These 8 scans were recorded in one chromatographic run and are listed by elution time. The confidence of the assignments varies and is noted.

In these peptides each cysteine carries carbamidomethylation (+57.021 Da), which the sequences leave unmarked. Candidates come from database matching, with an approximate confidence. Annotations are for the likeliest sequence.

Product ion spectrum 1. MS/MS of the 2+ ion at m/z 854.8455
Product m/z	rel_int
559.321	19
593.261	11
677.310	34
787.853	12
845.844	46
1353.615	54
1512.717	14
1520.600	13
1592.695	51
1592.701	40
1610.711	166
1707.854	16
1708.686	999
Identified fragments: 559.321 is y5; 593.261 is y10^2; 677.310 is y12^2; 845.844 is precursor-H2O^2; 1353.615 is y12; 1520.600 is y13; 1708.686 is precursor
Likeliest peptide: STS(+79.97)PAGQHHS(+79.97)PISSR, medium, 75%; or S(+79.97)TSPAGQHHS(+79.97)PISSR, very low, 10%
Protein: Zinc finger CCCH domain-containing protein 13 (ZC3H13, Q5T200)
Residues: 316-330

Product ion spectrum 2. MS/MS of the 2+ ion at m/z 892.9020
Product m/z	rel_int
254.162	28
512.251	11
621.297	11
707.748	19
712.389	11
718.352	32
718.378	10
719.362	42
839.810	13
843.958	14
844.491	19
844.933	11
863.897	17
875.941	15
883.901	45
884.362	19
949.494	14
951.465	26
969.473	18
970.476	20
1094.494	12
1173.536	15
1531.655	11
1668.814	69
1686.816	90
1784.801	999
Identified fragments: 254.162 is b2; 512.251 is b5; 621.297 is y5; 718.352 is y6; 883.901 is precursor-H2O^2; 969.473 is b10-H3PO4; 970.476 is b10-H3PO4 isotope; 1531.655 is y14; 1784.801 is precursor
Likeliest peptide: RPGNSTVTSS(+79.97)PPVT(+79.97)PK, very low, 35%; or RPGNST(+79.97)VTSSPPVT(+79.97)PK, very low, 20%; or RPGNSTVTS(+79.97)SPPVT(+79.97)PK, very low, 15%; or RPGNSTVT(+79.97)SSPPVT(+79.97)PK, very low, 10%
Protein: Treslin (TICRR, Q7Z2Z1)
Residues: 1294-1309

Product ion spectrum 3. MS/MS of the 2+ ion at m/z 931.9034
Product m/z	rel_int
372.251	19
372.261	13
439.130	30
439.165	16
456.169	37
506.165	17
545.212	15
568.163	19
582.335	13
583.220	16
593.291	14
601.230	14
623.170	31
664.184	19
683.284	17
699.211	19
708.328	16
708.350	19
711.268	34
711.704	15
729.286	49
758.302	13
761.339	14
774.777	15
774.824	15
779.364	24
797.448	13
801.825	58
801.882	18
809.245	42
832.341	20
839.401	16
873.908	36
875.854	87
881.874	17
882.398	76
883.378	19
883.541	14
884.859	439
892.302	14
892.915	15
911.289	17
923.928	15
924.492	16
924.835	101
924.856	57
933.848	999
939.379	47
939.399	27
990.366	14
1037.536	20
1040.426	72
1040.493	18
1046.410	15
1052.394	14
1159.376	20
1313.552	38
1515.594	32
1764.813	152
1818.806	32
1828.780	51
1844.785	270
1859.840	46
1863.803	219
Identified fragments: 568.163 is b5; 601.230 is b6-H3PO4; 699.211 is b6; 729.286 is b7-H3PO4; 809.245 is b7-H2O; 1052.394 is b9
Likeliest peptide: ES(+79.97)PSSMQPQPLETSHK, low, 50%; or ESPSS(+79.97)MQPQPLETSHK, very low, 25%; or ESPS(+79.97)SMQPQPLETSHK, very low, 10%
Protein: Zinc finger and SCAN domain-containing protein 21 (ZSCAN21, Q9Y5A6)
Residues: 156-171

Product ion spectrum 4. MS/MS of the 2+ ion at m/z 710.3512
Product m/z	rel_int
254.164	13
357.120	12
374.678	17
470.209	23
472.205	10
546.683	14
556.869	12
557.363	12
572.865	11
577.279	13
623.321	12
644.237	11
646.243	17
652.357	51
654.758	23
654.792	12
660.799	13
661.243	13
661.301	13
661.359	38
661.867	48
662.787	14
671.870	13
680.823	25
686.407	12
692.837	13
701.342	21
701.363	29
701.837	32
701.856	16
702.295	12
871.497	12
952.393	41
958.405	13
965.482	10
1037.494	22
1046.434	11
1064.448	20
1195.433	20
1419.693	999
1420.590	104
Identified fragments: 254.164 is b2; 557.363 is y5; 661.359 is precursor-H3PO4^2; 661.867 is precursor-H3PO4^2 isotope; 686.407 is y6; 701.342 is precursor-H2O^2; 701.837 is precursor-NH3^2; 958.405 is b8-H2O; 965.482 is b9-H3PO4; 1037.494 is y9; 1046.434 is b9-NH3; 1419.693 is precursor
Likeliest peptide: RPES(+79.97)PSEISPIK, medium, 65%; or RPESPS(+79.97)EISPIK, very low, 25%
Protein: Wings apart-like protein homolog (WAPL, Q7Z5K2)
Residues: 218-229

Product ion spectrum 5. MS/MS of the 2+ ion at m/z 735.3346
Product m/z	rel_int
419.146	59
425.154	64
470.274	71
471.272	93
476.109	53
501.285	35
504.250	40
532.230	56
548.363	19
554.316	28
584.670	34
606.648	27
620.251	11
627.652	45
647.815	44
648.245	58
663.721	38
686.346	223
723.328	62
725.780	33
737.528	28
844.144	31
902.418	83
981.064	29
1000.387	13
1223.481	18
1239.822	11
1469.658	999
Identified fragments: 425.154 is b3; 470.274 is y4; 686.346 is precursor-H3PO4^2; 902.418 is b8-H3PO4; 1000.387 is b8; 1469.658 is precursor
Likeliest peptide: SRT(+79.97)PSLPT(+79.97)PPTR, very low, 25%; or S(+79.97)RTPSLPT(+79.97)PPTR, very low, 20%; or SRT(+79.97)PS(+79.97)LPTPPTR, very low, 5%

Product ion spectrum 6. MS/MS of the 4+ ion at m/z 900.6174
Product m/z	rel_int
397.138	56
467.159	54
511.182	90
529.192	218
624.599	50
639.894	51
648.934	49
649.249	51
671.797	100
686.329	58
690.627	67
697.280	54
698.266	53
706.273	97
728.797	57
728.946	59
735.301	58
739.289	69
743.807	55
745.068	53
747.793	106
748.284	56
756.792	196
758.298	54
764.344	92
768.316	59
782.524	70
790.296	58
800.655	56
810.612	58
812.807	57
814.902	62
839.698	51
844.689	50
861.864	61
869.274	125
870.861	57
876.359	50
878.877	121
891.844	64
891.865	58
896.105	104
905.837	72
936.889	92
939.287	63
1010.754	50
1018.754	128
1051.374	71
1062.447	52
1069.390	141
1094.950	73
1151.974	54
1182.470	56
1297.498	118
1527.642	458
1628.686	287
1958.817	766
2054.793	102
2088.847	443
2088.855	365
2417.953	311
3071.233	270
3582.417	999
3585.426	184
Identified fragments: 397.138 is b4-H2O; 511.182 is b5-H2O; 529.192 is b5; 624.599 is y17^3; 728.797 is y13^2; 768.316 is y21^3; 869.274 is b7; 878.877 is y16^2; 896.105 is precursor-H2O^4; 939.287 is b8-NH3; 1051.374 is b9-H2O; 1062.447 is y28^3; 1069.390 is b9; 1094.950 is y20^2; 1151.974 is y21^2; 1182.470 is b10; 1297.498 is b11; 1527.642 is y14; 1628.686 is y15; 1958.817 is y18; 2054.793 is b18-H2O; 2417.953 is y22; 3071.233 is y27
Likeliest peptide: DPDSNPY(+79.97)SLLDNTESDQTADTDASESHHSTNR, fairly high, 85%
Molecular formula: C140H212N43O67P
Calculated mass: 3598.4241 Da
Explained intensity: 45%
Bonds covered: 13 of 31
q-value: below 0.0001
Protein: RNA-binding protein FXR1 (FXR1, P51114)
Residues: 471-502

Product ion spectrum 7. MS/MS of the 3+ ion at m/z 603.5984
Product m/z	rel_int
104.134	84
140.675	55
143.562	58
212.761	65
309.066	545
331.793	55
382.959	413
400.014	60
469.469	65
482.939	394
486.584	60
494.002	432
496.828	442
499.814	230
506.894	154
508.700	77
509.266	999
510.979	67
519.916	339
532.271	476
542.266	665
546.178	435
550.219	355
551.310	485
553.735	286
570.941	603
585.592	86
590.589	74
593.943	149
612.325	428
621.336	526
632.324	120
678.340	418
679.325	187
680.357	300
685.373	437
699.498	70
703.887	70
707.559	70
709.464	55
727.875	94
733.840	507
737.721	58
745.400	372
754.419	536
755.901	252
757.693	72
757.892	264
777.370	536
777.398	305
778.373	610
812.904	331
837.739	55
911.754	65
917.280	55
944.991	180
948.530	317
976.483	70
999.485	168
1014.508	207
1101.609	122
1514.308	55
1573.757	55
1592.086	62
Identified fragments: 551.310 is y9^2; 570.941 is precursor-H3PO4^3; 632.324 is y5; 745.400 is y6; 777.370 is y13-NH3^2; 1101.609 is y9
Likeliest peptide: S(+79.97)AS(+79.97)QSSLDKLDQELK, very low, 35%; or S(+79.97)ASQS(+79.97)SLDKLDQELK, very low, 10%; or SAS(+79.97)QS(+79.97)SLDKLDQELK, very low, 5%

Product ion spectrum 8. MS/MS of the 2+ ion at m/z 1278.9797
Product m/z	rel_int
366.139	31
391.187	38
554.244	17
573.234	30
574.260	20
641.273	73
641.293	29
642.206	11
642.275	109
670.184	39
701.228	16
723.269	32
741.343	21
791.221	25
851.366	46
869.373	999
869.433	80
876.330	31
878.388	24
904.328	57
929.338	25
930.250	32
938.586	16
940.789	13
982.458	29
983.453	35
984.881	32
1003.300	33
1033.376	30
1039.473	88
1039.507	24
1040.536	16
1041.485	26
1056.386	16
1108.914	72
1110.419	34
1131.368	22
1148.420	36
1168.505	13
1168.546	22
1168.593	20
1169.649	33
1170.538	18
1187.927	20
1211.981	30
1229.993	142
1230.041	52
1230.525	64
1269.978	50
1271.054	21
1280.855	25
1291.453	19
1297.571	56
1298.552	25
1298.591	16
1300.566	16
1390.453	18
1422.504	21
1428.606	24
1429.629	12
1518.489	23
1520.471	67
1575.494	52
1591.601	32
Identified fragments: 391.187 is y3; 554.244 is y4; 573.234 is b6-H2O; 641.273 is y5; 723.269 is int. PMSYDE; 851.366 is y7-H2O; 869.373 is y7; 904.328 is b9-H3PO4; 982.458 is y8; 1033.376 is b10-H3PO4; 1039.473 is y9; 1056.386 is y17-H2O^2; 1108.914 is y18^2; 1131.368 is b10; 1168.505 is y10; 1187.927 is y20^2; 1229.993 is precursor-H3PO4^2; 1269.978 is precursor-H2O^2; 1291.453 is b12-H3PO4; 1297.571 is y11; 1518.489 is b13; 1575.494 is b14
Likeliest peptide: (-17.03)-QASASYDS(+79.97)EEEEEGLPMSYDEK, low, 50%; or (-17.03)-QASAS(+79.97)YDSEEEEEGLPMSYDEK, very low, 35%; or (-17.03)-QAS(+79.97)ASYDSEEEEEGLPMSYDEK, very low, 10%
Protein: Bromodomain-containing protein 3 (BRD3, Q15059)
Residues: 556-577

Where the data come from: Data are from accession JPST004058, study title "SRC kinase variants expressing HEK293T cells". Sample: Homo sapiens. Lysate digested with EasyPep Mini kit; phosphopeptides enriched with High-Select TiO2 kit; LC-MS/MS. The proteins were cleaved with trypsin.